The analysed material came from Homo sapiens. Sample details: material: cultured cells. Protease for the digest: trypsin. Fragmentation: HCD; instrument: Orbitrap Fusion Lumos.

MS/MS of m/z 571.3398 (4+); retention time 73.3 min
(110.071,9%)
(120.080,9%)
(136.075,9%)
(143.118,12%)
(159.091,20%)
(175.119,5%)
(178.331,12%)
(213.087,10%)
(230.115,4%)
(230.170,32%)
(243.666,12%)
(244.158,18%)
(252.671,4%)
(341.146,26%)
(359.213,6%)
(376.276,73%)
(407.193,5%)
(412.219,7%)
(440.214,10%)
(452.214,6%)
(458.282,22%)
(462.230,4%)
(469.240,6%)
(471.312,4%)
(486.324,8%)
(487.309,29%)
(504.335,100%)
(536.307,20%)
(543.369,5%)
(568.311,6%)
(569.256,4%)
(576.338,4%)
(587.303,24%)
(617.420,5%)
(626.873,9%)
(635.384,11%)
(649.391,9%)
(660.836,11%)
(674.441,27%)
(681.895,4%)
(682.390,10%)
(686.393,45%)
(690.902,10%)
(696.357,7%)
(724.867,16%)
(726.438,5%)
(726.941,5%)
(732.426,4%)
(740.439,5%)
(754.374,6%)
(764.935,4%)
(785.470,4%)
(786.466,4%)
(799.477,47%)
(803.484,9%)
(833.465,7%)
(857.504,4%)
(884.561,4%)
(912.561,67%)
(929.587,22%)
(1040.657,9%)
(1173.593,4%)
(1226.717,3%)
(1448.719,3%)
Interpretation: EVIDLLK(tmt)PDQVEGIQK(tmt), probability 0.99
Molecular formula: C97[13C]8H178N22[15N]2O31; Monoisotopic mass: 2281.3299 Da; Share of listed intensity explained: 44%; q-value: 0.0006; Protein: Kinectin (KTN1, Q86UP2); Species: Homo sapiens
Assignments: intact tag 230.170, y2-NH3(2+) 244.158, y2(2+) 252.671, int PDQ 341.146, y1 376.276, int PDQV 440.214, y2-H2O 486.324, y2-NH3 487.309, y2 504.335, int PDQVE 569.256, y3 617.420, b9(2+) 626.873, y4 674.441, b10-H2O(2+) 681.895, b10-NH3(2+) 682.390, b10(2+) 690.902, b11(2+) 740.439, y5-H2O 785.470, y5 803.484, b13(2+) 833.465, b7 1040.657